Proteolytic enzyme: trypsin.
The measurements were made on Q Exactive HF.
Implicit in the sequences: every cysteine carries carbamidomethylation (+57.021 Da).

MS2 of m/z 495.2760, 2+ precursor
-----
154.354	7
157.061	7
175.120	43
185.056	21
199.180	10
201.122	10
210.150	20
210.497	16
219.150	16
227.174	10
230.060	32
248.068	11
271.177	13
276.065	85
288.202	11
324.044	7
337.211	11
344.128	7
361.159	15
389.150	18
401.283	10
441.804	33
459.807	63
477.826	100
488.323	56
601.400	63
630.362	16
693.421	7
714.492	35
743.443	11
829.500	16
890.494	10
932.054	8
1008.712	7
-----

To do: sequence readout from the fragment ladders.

Since the precursor at m/z 495.2760 has charge 2+, its neutral mass is 988.537 Da.

The y-ion series, read from the C-terminus, with a start of 19.018 (water plus a proton):
y1 175.120: +156.102 = R
y2 288.202: +113.082 = L/I
y3 401.283: +113.081 = L/I
y4 488.323: +87.040 = S
y5 601.400: +113.077 = L/I
y6 714.492: +113.092 = L/I
y7 829.500: +115.008 = D
Whole peptide (MH+) minus the last y ion: 160.04 = C(+57.02)

b-ion series, N-terminus onward, starting at 1.007 (a proton):
b2 276.065: +275.058 = a mass that would fit C(+57.02) + D
b3 389.150: +113.085 = L/I

The peptide assignment is CDILSILR, for which the calculated mass is 988.538 Da. The mass differences alone cannot distinguish L from I.

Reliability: 0.99
Assigned peaks: 175.120: y(1); 288.202: y(2); 401.283: y(3); 488.323: y(4); 601.400: y(5); 714.492: y(6); 829.500: y(7); 276.065: b(2); 389.150: b(3); 271.177: y(2)-17; 248.068: a(2); 361.159: a(3); 199.180: internal IL-28; 201.122: internal LS; 227.174: internal IL